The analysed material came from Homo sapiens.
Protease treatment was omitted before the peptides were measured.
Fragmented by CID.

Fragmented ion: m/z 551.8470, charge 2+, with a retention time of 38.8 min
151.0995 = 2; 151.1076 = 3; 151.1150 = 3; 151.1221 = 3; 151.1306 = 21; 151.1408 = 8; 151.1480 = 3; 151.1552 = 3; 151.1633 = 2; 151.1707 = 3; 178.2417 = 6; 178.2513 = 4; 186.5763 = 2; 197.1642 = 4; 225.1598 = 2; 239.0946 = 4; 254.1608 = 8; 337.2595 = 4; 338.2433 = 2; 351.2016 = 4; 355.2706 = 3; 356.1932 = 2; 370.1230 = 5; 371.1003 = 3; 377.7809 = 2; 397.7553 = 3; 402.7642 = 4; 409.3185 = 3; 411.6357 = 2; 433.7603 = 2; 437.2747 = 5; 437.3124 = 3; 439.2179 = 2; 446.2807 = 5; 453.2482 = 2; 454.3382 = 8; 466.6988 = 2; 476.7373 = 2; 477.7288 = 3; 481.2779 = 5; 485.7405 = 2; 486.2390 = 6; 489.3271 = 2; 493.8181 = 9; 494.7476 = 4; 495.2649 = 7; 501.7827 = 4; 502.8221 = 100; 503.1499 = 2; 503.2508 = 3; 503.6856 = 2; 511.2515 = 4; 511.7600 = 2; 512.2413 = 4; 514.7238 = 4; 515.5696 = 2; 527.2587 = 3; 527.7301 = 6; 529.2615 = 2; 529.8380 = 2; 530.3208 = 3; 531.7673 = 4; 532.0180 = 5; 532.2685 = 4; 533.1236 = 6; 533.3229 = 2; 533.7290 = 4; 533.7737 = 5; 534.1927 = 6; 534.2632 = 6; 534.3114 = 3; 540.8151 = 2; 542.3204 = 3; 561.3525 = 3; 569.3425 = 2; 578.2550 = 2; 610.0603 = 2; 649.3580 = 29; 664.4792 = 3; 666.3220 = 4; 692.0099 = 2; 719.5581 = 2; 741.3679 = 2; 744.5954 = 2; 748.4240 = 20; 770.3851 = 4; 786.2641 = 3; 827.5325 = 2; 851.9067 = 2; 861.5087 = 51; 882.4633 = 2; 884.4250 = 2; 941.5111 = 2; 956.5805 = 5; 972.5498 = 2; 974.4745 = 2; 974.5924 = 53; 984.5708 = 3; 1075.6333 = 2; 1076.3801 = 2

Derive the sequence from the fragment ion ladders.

The precursor at m/z 551.8470, charge 2+, has a neutral mass of 1101.679 Da.

y ladder, starting at 19.018 for water plus a proton, read from the C-terminus:
y? 439.2179: +420.2001 = a gap, left open
y? 649.3580: +210.1401 = maybe L/I + P; order not shown
y? 748.4240: +99.0660 = V
y? 861.5087: +113.0847 = L/I
y? 974.5924: +113.0837 = L/I
MH+ - last y ion: 128.09 = K

We read the b series from the N-terminus, starting from a proton (1.007):
b? 355.2706: +354.2633 = a gap, left open
b? 454.3382: +99.0676 = V
b? 664.4792: +210.1410 = maybe L/I + P; order not shown
b? 827.5325: +163.0533 = Y
b? 956.5805: +129.0480 = E
Delta mass, final b ion to full peptide (MH+ minus water): 128.10 = K

Combined: KLLV(210.1410 Da)YEK. These steps give only the mass of each gap. Read L as L or I.

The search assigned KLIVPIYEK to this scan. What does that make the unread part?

The gap of 210.1410 is PI, calculated 210.137.
The peptide's calculated mass is 1101.680 Da.

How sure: 99%
Marked peaks:
y3 439.2179
y5 649.3580
y6 748.4240
y7 861.5087
y8 974.5924
b3 355.2706
b4 454.3382
b6 664.4792
b7 827.5325
b8 956.5805
b2-NH3 225.1598
b3-H2O 337.2595
b3-NH3 338.2433
b4-NH3 437.3124
int(PIYE) 503.2508